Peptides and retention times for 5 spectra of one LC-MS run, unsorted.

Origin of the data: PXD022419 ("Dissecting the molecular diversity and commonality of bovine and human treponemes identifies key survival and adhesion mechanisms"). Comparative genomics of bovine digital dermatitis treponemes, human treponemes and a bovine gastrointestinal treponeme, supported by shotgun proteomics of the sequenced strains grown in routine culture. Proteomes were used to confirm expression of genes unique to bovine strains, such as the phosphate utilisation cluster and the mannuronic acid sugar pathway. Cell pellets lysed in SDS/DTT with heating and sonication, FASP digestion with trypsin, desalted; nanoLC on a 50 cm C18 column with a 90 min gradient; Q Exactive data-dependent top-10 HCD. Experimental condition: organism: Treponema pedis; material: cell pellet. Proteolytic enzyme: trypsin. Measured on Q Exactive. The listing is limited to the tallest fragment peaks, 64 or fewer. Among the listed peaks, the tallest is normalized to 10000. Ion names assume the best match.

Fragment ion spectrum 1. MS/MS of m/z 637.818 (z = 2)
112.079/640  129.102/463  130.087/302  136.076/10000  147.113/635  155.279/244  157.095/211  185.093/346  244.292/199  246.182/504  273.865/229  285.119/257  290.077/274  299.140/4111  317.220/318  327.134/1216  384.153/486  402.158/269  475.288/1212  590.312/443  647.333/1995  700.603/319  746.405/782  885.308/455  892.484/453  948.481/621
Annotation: 147.11 is y1; 246.18 is y2; 317.22 is y3; 475.29 is y5; 590.31 is y6; 647.33 is y7; 746.41 is y8; 948.48 is y10; 327.13 is b2; 129.10 is y1-H2O; 130.09 is y1-NH3; 299.14 is a2; 157.10 is internal VG; 136.08 is immonium Y
Best match: YYTTVGN(deam)GTAVK (0.99)
Elution time: 30.8 minutes

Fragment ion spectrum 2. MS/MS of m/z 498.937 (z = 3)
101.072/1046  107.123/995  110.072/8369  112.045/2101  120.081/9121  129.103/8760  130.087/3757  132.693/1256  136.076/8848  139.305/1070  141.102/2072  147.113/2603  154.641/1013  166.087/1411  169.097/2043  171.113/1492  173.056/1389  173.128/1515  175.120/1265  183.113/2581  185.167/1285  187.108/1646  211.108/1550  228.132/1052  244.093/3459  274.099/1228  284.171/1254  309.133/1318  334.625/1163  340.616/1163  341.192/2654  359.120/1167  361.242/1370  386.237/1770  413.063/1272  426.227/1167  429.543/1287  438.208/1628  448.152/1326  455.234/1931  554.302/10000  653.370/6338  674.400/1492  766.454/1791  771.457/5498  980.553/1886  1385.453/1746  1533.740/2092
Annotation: 147.11 is y1; 284.17 is y2; 341.19 is y3; 455.23 is y4; 554.30 is y5; 653.37 is y6; 766.45 is y7; 980.55 is y9; 171.11 is b2; 129.10 is y1-H2O; 130.09 is y1-NH3; 438.21 is y4-NH3; 244.09 is internal DGA; 359.12 is internal DGAD; 110.07 is immonium H
Best match: IGTDGADVLVVNGHK (0.99)
Elution time: 35.1 minutes

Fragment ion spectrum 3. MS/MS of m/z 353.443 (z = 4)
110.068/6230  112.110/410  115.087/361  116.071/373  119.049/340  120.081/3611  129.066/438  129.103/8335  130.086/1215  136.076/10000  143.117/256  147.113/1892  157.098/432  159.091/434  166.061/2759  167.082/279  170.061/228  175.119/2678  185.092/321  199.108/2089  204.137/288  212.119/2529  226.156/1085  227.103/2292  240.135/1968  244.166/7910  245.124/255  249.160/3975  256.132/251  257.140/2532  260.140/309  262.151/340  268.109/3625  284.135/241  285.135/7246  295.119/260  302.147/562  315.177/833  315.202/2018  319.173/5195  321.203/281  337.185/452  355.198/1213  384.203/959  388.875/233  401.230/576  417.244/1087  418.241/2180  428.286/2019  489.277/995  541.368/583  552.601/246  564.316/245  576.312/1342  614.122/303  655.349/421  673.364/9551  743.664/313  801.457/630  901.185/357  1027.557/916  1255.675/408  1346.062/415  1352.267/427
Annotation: 175.12 is y1; 262.15 is y2; 319.17 is y3; 418.24 is y4; 489.28 is y5; 576.31 is y6; 673.36 is y7; 337.19 is y7^2; 801.46 is y8; 401.23 is y8^2; 1027.56 is y10; 388.88 is y11^3; 384.20 is b3; 245.12 is y2-NH3; 302.15 is y3-NH3; 655.35 is y7-H2O; 256.13 is internal PSA; 355.20 is internal PEK; 120.08 is immonium F
Best match: VFHPEKPSAVGSR (0.99)
Elution time: 27.6 minutes

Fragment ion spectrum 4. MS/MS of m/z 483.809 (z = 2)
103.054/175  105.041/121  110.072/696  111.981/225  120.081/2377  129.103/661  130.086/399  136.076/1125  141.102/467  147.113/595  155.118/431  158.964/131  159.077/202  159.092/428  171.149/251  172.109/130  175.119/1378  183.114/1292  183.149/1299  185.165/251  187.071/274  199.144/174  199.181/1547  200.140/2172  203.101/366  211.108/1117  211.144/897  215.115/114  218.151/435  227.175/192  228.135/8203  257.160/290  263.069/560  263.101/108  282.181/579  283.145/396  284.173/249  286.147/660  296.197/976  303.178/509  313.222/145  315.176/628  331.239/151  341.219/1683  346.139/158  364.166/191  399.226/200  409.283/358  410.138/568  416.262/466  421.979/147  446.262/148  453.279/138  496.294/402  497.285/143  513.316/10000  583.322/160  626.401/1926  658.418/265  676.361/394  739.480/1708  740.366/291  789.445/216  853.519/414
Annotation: 175.12 is y1; 303.18 is y3; 416.26 is y4; 513.32 is y5; 257.16 is y5^2; 626.40 is y6; 739.48 is y7; 853.52 is y8; 228.14 is b2; 341.22 is b3; 215.12 is y2-NH3; 496.29 is y5-NH3; 211.11 is b2-NH3; 200.14 is a2; 313.22 is a3; 183.15 is internal LP-CO; 199.18 is internal LL-CO; 211.14 is internal LP; 227.18 is internal LL; 282.18 is internal PLA
Best match: LNLLPLAGR (0.99)
Elution time: 51.4 minutes

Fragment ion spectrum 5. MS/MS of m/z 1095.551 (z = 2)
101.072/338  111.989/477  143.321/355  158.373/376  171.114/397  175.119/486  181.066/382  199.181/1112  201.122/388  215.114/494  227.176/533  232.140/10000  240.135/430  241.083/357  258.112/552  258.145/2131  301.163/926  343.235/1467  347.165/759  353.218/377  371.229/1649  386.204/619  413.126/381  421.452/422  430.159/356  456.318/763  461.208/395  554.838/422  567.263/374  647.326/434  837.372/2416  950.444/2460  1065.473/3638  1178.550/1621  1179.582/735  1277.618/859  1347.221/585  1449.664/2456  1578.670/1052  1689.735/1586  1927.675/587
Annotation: 175.12 is y1; 232.14 is y2; 347.17 is y3; 461.21 is y4; 837.37 is y8; 950.44 is y9; 1065.47 is y10; 1178.55 is y11; 1277.62 is y12; 1449.66 is y14; 227.18 is b2; 371.23 is b4; 215.11 is y2-NH3; 1689.74 is y16-NH3; 353.22 is b4-H2O; 199.18 is a2; 343.24 is a4; 171.11 is internal GL; 201.12 is internal LS; 240.14 is internal LSG-H2O; 258.15 is internal LSG; 386.20 is internal SGLQ; 101.07 is immonium Q
Best match: ILSGLQEGDVLDITSTSNN(deam)GR (0.99)
Elution time: 59.7 minutes